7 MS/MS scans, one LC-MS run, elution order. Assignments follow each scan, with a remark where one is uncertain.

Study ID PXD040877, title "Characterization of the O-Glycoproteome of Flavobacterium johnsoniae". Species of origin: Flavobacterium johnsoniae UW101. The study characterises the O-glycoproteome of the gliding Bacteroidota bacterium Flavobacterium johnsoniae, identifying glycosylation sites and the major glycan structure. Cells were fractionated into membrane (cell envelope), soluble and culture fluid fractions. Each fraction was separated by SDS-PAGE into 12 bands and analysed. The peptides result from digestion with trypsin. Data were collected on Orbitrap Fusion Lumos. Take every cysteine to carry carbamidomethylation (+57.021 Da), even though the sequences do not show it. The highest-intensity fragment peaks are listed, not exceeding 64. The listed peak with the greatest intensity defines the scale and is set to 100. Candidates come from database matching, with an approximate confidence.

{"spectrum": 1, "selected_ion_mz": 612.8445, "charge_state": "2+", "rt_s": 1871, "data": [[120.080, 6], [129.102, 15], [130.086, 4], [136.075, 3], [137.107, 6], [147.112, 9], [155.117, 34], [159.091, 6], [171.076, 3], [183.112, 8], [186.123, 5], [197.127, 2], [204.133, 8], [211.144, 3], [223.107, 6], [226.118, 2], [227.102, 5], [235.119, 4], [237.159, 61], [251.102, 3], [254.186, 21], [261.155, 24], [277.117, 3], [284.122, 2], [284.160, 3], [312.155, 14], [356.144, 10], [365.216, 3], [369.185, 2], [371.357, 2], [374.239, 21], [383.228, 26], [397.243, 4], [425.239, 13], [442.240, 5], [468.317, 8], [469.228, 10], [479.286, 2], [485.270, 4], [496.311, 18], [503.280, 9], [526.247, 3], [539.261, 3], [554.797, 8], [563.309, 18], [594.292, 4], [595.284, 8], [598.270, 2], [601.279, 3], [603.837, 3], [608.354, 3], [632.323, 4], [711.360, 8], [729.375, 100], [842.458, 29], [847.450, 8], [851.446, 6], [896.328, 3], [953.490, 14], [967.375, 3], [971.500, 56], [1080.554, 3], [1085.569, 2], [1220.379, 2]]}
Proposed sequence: [+26.0157]-VKEIPEELGGK
How sure: 65%
Other candidates: anything else (prob. 35%)
Precursor neutral mass: 1223.674 Da
Peak assignments: 129.102 [y1-H2O]; 130.086 [y1-NH3]; 147.112 [y1]; 186.123 [y2-H2O]; 204.133 [y2]; 211.144 [IP internal]; 227.102 [PE internal]; 237.159 [b2-NH3]; 254.186 [b2]; 261.155 [y3]; 356.144 [PEE internal]; 365.216 [b3-H2O]; 374.239 [y4]; 383.228 [b3]; 468.317 [a4]; 469.228 [EIPE internal]; 479.286 [b4-NH3]; 485.270 [y5-H2O]; 496.311 [b4]; 503.280 [y5]; 526.247 [PEELG internal]; 603.837 [prec-H2O++]; 632.323 [y6]; 711.360 [y7-H2O]; 729.375 [y7]; 842.458 [y8]; 851.446 [b7]; 953.490 [y9-H2O]; 971.500 [y9]

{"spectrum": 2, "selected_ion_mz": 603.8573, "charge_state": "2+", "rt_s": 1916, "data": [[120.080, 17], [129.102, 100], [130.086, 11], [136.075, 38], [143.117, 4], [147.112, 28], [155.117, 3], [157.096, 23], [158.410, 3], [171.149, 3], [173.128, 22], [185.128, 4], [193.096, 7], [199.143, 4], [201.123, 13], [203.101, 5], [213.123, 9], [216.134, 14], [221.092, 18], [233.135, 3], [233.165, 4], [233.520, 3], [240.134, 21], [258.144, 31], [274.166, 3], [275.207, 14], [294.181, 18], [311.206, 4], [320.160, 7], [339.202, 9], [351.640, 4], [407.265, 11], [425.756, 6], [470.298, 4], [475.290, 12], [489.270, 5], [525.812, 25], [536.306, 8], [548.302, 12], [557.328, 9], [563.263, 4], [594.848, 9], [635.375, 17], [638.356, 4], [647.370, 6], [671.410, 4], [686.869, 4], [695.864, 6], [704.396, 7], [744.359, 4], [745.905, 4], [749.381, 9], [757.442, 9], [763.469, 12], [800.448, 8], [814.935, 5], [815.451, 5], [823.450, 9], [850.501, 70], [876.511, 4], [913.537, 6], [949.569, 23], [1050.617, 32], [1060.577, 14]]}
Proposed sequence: GVTVSKVELFK
How sure: 99%
Mass error: -1.6 ppm
Share of listed intensity explained: 69%
Backbone bonds with an ion: 9 of 10
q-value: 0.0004
Precursor neutral mass: 1205.700 Da
Order taken from the database: G1-V2
Peak assignments: 120.080 [Imm-F]; 129.102 [a2]; 130.086 [y1-NH3]; 147.112 [y1]; 157.096 [b2]; 173.128 [VT-CO internal]; 201.123 [VT internal]; 216.134 [SK internal]; 240.134 [b3-H2O]; 258.144 [b3]; 294.181 [y2]; 339.202 [b4-H2O]; 407.265 [y3]; 425.756 [y7++]; 470.298 [KVEL internal]; 475.290 [y8++]; 489.270 [VELF internal]; 525.812 [y9++]; 536.306 [y4]; 594.848 [prec-H2O++]; 635.375 [y5]; 671.410 [b7]; 763.469 [y6]; 800.448 [b8]; 850.501 [y7]; 913.537 [b9]; 949.569 [y8]; 1050.617 [y9]

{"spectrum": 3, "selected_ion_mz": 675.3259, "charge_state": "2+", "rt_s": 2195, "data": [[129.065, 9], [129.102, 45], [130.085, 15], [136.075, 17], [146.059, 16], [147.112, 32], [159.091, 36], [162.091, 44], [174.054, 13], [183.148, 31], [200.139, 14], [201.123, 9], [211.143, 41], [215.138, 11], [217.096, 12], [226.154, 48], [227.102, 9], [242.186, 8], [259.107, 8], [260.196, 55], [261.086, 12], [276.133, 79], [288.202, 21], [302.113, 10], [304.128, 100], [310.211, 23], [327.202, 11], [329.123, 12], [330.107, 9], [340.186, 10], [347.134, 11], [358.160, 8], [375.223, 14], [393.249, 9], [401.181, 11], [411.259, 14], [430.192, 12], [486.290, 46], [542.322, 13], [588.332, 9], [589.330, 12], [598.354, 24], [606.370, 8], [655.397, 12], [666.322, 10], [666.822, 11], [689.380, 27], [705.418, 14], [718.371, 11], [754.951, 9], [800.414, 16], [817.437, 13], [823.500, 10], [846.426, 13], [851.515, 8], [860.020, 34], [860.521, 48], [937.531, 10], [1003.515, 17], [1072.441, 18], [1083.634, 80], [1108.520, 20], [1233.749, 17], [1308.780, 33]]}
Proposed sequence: QW[+31.9898]WQTNVDIK
How sure: 90%
Mass error: -2.9 ppm
Share of listed intensity explained: 27%
Backbone bonds with an ion: 7 of 9
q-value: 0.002
Precursor neutral mass: 1348.637 Da
Order taken from the database: Q1-W2, N6-V7
Peak assignments: 129.102 [y1-H2O]; 130.085 [y1-NH3]; 147.112 [y1]; 159.091 [Imm-W]; 242.186 [y2-H2O]; 260.196 [y2]; 329.123 [b2-H2O]; 330.107 [b2-NH3]; 347.134 [b2]; 375.223 [y3]; 430.192 [TNVD internal]; 588.332 [y5]; 666.322 [prec-H2O++]; 666.822 [prec-H2O++ isotope]; 689.380 [y6]; 800.414 [y7-NH3]; 817.437 [y7]; 1003.515 [y8]; 1072.441 [b8-H2O]

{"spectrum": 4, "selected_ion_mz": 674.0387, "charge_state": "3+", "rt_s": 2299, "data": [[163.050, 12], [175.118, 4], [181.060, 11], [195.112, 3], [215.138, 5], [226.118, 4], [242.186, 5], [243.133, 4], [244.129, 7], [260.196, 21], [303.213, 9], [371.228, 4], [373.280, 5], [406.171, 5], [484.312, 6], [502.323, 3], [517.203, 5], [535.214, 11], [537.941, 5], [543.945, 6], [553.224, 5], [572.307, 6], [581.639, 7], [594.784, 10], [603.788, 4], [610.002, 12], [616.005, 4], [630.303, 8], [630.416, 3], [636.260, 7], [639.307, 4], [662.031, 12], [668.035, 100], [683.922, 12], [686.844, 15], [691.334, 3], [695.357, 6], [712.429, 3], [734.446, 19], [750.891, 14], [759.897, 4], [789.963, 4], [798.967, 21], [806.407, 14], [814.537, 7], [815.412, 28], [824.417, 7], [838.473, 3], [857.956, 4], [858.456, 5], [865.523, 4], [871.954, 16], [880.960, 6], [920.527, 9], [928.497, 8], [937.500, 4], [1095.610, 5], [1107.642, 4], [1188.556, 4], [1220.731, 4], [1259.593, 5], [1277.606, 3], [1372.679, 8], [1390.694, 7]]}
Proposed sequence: no confident match
Precursor neutral mass: 2019.094 Da

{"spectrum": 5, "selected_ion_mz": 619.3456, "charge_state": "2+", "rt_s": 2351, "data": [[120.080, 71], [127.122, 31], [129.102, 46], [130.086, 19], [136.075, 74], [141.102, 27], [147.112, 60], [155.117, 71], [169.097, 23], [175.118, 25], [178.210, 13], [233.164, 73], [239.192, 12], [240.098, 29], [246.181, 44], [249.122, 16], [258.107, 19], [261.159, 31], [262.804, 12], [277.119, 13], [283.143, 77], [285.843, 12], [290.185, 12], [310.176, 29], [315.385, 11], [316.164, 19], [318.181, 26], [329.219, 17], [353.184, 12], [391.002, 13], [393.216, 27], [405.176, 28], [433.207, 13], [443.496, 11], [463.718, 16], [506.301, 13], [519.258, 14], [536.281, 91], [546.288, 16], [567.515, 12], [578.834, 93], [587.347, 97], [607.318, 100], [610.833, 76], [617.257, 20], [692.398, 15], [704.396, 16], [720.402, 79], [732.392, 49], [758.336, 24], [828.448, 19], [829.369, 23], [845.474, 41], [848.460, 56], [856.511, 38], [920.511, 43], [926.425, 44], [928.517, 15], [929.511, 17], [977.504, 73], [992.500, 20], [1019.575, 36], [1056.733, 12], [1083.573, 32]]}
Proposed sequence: [+26.0157]-KYDLSVIM[+15.9949]VK
How sure: 90%
Mass error: -1.7 ppm
Share of listed intensity explained: 44%
Backbone bonds with an ion: 8 of 9
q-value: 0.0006
Precursor neutral mass: 1236.677 Da
Order taken from the database: S5-V6
Peak assignments: 127.122 [a1]; 129.102 [y1-H2O]; 130.086 [y1-NH3]; 136.075 [Imm-Y]; 147.112 [y1]; 155.117 [b1]; 246.181 [y2]; 290.185 [a2]; 318.181 [b2]; 329.219 [y3-CH4SO]; 393.216 [y3]; 433.207 [b3]; 506.301 [y4]; 546.288 [b4]; 587.347 [prec-CH4SO++]; 610.833 [prec-NH3++]; 692.398 [y6]; 704.396 [a6]; 732.392 [b6]; 828.448 [b7-NH3]; 845.474 [b7]; 856.511 [y8-CH4SO]; 920.511 [y8]; 928.517 [b8-CH4SO]; 992.500 [b8]; 1019.575 [y9-CH4SO]; 1083.573 [y9]

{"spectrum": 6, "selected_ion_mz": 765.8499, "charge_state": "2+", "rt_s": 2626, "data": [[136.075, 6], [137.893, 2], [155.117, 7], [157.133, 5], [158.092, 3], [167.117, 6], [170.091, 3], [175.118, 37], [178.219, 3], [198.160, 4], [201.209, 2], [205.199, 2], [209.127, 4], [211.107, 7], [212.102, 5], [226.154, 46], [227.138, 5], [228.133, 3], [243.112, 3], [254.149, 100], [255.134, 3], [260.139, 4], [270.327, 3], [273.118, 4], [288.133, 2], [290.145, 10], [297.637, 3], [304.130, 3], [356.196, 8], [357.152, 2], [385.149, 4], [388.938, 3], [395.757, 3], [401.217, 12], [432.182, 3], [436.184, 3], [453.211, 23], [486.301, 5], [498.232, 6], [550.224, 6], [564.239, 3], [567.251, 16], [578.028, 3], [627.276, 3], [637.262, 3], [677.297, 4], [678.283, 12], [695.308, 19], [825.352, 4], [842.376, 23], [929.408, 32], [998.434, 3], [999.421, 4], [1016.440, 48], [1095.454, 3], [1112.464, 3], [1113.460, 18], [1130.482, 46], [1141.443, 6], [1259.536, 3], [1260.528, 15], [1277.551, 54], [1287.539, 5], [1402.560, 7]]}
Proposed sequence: [+26.0157]-LNFNSSFQNYDR
How sure: 80%
Other candidates: anything else (prob. 20%)
Precursor neutral mass: 1529.685 Da
Peak assignments: 136.075 [Imm-Y]; 158.092 [y1-NH3]; 175.118 [y1]; 226.154 [a2]; 254.149 [b2]; 273.118 [y2-NH3]; 290.145 [y2]; 401.217 [b3]; 436.184 [y3-NH3]; 453.211 [y3]; 498.232 [b4-NH3]; 550.224 [y4-NH3]; 567.251 [y4]; 677.297 [y5-H2O]; 678.283 [y5-NH3]; 695.308 [y5]; 825.352 [y6-NH3]; 842.376 [y6]; 929.408 [y7]; 998.434 [y8-H2O]; 999.421 [y8-NH3]; 1016.440 [y8]; 1112.464 [y9-H2O]; 1113.460 [y9-NH3]; 1130.482 [y9]; 1259.536 [y10-H2O]; 1260.528 [y10-NH3]; 1277.551 [y10]

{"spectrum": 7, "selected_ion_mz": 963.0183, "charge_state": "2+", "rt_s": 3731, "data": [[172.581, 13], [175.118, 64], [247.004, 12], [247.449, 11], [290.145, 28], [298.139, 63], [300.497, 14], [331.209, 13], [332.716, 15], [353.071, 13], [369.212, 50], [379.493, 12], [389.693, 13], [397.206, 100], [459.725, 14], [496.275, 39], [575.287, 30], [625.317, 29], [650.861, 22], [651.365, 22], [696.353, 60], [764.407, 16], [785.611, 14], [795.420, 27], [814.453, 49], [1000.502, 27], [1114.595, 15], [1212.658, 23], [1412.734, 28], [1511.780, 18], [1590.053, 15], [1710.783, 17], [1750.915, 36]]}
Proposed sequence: [+26.0157]-VGDVVEAVILTLDREDR
How sure: 90%
Mass error: -2.3 ppm
Share of listed intensity explained: 76%
Backbone bonds with an ion: 9 of 16
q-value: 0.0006
Precursor neutral mass: 1924.022 Da
Order taken from the database: V1-D3, I9-D13, R14-E15
Peak assignments: 175.118 [y1]; 290.145 [y2]; 298.139 [b3]; 369.212 [a4]; 397.206 [b4]; 496.275 [b5]; 575.287 [y4]; 625.317 [b6]; 650.861 [y11++]; 651.365 [y11++ isotope]; 696.353 [b7]; 795.420 [b8]; 814.453 [y14++]; 1000.502 [y8-NH3]; 1212.658 [y10-NH3]; 1412.734 [y12-NH3]; 1750.915 [b16]